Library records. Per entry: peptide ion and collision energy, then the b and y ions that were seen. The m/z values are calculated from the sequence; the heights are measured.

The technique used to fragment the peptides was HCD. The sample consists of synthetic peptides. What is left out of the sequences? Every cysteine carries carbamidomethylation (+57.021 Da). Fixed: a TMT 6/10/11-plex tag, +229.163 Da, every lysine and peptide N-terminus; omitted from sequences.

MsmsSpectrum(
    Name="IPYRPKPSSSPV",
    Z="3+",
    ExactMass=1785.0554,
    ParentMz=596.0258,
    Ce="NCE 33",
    m_z=np.array([118.086, 215.139, 302.171, 343.254, 380.239, 573.288, 603.370, 607.395, 655.921, 722.411, 742.953, 786.469, 834.995, 1027.599]),
    height=np.array([20, 689, 70, 559, 150, 80, 30, 220, 30, 999, 90, 330, 30, 70]),
    ann=["y1", "y2", "y3", "b1", "b4^2+", "y6", "b3", "b6^2+", "b7^2+", "y11^2+", "b9^2+", "b10^2+", "b11^2+", "y8"]
)

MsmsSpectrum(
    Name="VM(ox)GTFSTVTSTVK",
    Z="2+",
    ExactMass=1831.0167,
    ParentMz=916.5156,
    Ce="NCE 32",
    m_z=np.array([329.239, 376.276, 475.344, 476.274, 533.295, 576.392, 634.343, 663.424, 752.400, 764.472, 781.412, 863.540, 868.444, 964.588, 969.491, 1051.620, 1068.560, 1169.607, 1198.688, 1256.639, 1299.736, 1356.757, 1456.755, 1503.793]),
    height=np.array([709, 999, 300, 140, 70, 250, 120, 410, 30, 539, 140, 310, 90, 250, 120, 330, 140, 80, 280, 50, 80, 230, 80, 110]),
    ann=["b1", "y1", "y2", "b2", "b3", "y3", "b4", "y4", "y12^2+", "y5", "b5", "y6", "b6", "y7", "b7", "y8", "b8", "b9", "y9", "b10", "y10", "y11", "b12", "y12"]
)

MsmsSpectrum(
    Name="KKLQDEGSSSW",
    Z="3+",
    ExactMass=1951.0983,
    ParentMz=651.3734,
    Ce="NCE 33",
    m_z=np.array([205.097, 292.129, 294.218, 379.161, 466.193, 472.847, 529.389, 587.428, 593.418, 650.931, 715.453, 743.963, 787.479, 830.995, 874.511]),
    height=np.array([999, 759, 40, 40, 20, 80, 110, 40, 160, 779, 250, 250, 509, 589, 500]),
    ann=["y1", "y2", "b1^2+", "y3", "y4", "b2^2+", "b3^2+", "b1", "b4^2+", "b5^2+", "b6^2+", "b7^2+", "b8^2+", "b9^2+", "b10^2+"]
)

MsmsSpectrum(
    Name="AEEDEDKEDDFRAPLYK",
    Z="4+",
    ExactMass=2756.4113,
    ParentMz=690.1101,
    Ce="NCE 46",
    m_z=np.array([301.207, 376.276, 430.250, 488.811, 539.339, 559.292, 562.345, 619.858, 638.327, 652.423, 674.319, 677.372, 702.848, 741.893, 749.476, 760.362, 803.362, 817.875, 820.513, 918.389, 1123.682]),
    height=np.array([659, 819, 460, 50, 999, 270, 959, 70, 130, 350, 819, 40, 100, 30, 809, 180, 180, 390, 290, 539, 40]),
    ann=["b1", "y1", "b2", "y6^2+", "y2", "b3", "y7^2+", "y8^2+", "b7^2+", "y3", "b4", "y9^2+", "b8^2+", "y10^2+", "y4", "b9^2+", "b5", "b10^2+", "y5", "b6", "y7"]
)

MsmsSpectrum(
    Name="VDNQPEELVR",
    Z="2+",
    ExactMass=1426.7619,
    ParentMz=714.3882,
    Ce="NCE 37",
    m_z=np.array([175.119, 274.187, 329.239, 387.271, 444.266, 516.314, 558.308, 645.357, 686.367, 742.409, 783.420, 870.468, 912.462, 984.511, 1041.505, 1099.538, 1154.589, 1253.657]),
    height=np.array([999, 110, 360, 380, 799, 340, 250, 20, 789, 280, 20, 70, 150, 480, 300, 230, 120, 100]),
    ann=["y1", "y2", "b1", "y3", "b2", "y4", "b3", "y5", "b4", "y6", "b5", "y7", "b6", "y8", "b7", "y9", "b8", "b9"]
)

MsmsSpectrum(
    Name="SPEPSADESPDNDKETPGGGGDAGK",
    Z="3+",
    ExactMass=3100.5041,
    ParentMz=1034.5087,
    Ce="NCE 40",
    m_z=np.array([317.202, 376.276, 414.255, 433.297, 472.754, 504.334, 543.298, 619.361, 640.350, 676.383, 727.382, 733.404, 766.428, 790.426, 798.419, 847.447, 880.963, 913.446, 944.500, 964.468, 987.002, 1042.489, 1045.548, 1079.513, 1095.040, 1129.521, 1174.590, 1280.114, 1341.601, 1570.671]),
    height=np.array([839, 270, 40, 260, 70, 849, 609, 50, 40, 80, 90, 90, 310, 140, 80, 180, 180, 350, 999, 50, 100, 190, 210, 50, 80, 110, 110, 70, 100, 80]),
    ann=["b1", "y1", "b2", "y2", "y9^2+", "y3", "b3", "y4", "b4", "y5", "b5", "y6", "y12^2+", "y7", "b6", "y8", "y14^2+", "b7", "y9", "b14^2+", "y16^2+", "b8", "y10", "b16^2+", "y18^2+", "b9", "y11", "y22^2+", "b11", "b13"]
)

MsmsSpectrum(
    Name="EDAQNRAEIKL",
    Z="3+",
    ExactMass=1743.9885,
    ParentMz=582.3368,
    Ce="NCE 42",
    m_z=np.array([132.102, 359.213, 472.243, 474.240, 479.816, 489.360, 507.762, 536.837, 545.277, 572.283, 602.444, 628.825, 636.385, 673.335, 693.899, 731.486, 787.378, 802.524, 1143.559, 1256.643]),
    height=np.array([50, 260, 180, 999, 30, 539, 40, 40, 529, 190, 340, 40, 629, 300, 210, 250, 240, 300, 50, 40]),
    ann=["y1", "b1", "b6^2+", "b2", "y6^2+", "y2", "b7^2+", "y7^2+", "b3", "b8^2+", "y3", "b9^2+", "y9^2+", "b4", "y10^2+", "y4", "b5", "y5", "b8", "b9"]
)

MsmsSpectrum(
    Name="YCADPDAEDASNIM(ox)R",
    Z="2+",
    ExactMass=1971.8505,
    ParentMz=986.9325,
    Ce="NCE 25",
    m_z=np.array([707.350, 739.328, 951.408, 1022.445, 1234.537, 1266.515]),
    height=np.array([214, 999, 214, 214, 571, 214]),
    ann=["y6", "b4", "b6", "b7", "y11", "b9"]
)